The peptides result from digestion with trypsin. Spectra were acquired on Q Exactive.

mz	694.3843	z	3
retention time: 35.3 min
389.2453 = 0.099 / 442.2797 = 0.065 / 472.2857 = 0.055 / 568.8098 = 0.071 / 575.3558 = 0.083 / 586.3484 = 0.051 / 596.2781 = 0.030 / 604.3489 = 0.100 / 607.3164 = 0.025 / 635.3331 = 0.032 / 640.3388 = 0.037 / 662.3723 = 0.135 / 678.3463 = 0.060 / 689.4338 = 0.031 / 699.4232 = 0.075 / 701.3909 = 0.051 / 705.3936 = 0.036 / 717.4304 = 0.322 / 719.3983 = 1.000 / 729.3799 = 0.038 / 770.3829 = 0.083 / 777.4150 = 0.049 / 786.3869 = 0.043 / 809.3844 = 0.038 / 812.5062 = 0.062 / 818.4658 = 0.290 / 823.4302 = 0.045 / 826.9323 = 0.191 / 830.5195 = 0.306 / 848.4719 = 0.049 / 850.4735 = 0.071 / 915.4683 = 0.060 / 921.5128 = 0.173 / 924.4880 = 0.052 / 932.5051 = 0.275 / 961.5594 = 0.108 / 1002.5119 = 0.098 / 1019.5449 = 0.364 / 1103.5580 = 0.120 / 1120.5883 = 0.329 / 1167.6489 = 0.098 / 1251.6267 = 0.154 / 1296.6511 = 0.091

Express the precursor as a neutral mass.
(m/z − 1.00728) × 3 = 2080.131 Da.

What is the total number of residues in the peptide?
19 residues in total.

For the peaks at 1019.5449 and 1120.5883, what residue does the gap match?
Delta = 101.0434; match: threonine (T) (residue mass 101.0477).

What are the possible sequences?
FKNTLLIMTSNVGSSVIEK
Probability: 99%

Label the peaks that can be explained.
mz,ion
389.2453,y3 +IEK
662.3723,y6 +SSV
719.3983,y7 +G
818.4658,y8 +V
932.5051,y9 +N
1019.5449,y10 +S
1120.5883,y11 +T
1251.6267,y12 +M
604.3489,b5
717.4304,b6 +L
830.5195,b7 +I
961.5594,b8 +M
701.3909,y7-H2O
1002.5119,y10-NH3
1103.5580,y11-NH3
699.4232,b6-H2O
812.5062,b7-H2O
472.2857,b8-H2O^2
689.4338,a6

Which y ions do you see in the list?
y3, y6, y7, y8, y9, y10, y11 and y12.

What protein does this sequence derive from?
Chaperone protein ClpC1, chloroplastic (CLPC1, Q9FI56), residues 749 to 767 (shared; other genes: 4).